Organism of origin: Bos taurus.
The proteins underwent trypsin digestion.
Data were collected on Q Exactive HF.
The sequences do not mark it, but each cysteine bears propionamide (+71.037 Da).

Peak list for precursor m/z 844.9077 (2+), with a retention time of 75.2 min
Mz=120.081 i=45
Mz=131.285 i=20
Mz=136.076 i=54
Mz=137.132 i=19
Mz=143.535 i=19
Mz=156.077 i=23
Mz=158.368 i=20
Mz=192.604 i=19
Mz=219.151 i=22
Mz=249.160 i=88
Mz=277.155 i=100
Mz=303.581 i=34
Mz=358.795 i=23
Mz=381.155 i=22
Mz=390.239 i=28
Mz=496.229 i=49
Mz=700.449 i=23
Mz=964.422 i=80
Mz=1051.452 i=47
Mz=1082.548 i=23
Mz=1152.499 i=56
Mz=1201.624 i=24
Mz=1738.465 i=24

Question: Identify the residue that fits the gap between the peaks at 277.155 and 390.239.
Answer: For a gap of 113.084, the match is leucine or isoleucine (L/I), with residue mass 113.084.

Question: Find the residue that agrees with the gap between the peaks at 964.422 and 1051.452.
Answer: A difference of 87.030 is observed; it matches serine (S), residue mass 87.032.

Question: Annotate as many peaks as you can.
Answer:
277.155 b2+
249.160 a2+
964.422 y8+
1152.499 y10+
136.076 Imm-Y
496.229 y4+
1051.452 y9+
120.081 Imm-F
390.239 b3+
156.077 y1+

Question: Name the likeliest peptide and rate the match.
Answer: YLLFTSPEQNPWGH (prob. 99%)